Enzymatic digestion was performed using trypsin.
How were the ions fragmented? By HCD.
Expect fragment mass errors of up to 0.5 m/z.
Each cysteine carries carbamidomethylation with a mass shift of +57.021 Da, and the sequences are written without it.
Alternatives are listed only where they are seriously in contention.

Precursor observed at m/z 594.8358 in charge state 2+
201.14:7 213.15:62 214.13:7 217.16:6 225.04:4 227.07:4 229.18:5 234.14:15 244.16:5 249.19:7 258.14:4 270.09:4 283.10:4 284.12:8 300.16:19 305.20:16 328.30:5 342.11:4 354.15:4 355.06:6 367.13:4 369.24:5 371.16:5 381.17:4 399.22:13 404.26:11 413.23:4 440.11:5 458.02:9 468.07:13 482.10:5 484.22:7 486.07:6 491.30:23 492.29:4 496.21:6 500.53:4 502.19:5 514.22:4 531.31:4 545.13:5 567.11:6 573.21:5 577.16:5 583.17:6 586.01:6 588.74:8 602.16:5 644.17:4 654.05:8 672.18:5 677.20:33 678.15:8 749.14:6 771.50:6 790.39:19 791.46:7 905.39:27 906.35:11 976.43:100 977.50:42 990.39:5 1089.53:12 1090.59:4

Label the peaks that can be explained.
b2 213.15, y2-NH3 217.16, y2 234.14, b3 284.12, y3 305.20, a4 371.16, b4-H2O 381.17, b4 399.22, y4 404.26, y5 491.30, y5 iso1 492.29, y6 677.20, y6 iso1 678.15, y7 790.39, y7 iso1 791.46, y8 905.39, y8 iso1 906.35, y9 976.43, y9 iso1 977.50, y10 1089.53, y10 iso1 1090.59

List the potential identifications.
VLADLWSVASK, near certain, 99%

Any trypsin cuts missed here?
Zero.

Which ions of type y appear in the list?
y2, y3, y4, y5, y6, y7, y8, y9 and y10.